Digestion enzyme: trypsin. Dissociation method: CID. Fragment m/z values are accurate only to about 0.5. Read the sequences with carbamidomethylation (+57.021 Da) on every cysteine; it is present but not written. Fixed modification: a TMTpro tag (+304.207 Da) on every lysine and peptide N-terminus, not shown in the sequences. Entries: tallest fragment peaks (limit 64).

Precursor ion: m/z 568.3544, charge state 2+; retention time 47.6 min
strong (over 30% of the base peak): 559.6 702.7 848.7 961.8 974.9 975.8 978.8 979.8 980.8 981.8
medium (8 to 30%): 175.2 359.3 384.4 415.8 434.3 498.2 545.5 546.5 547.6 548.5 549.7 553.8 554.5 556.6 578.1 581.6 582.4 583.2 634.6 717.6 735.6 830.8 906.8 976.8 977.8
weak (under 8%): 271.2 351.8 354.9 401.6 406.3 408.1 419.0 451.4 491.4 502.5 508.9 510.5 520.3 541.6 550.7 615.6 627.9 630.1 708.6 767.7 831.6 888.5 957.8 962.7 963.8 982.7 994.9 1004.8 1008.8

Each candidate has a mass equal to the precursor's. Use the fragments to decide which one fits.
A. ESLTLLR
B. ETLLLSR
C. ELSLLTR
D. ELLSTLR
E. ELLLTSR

Selected: A, ESLTLLR.

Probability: 95%
Ions assigned:
175.2: y1
401.6: y3
502.5: y4
615.6: y5
702.7: y6
434.3: b1
634.6: b3
735.6: b4
848.7: b5
961.8: b6
384.4: y3-NH3
717.6: b4-H2O
830.8: b5-H2O
406.3: a1
559.6: p-H2O^2
831.6: b5-H2O isotope
962.7: b6 isotope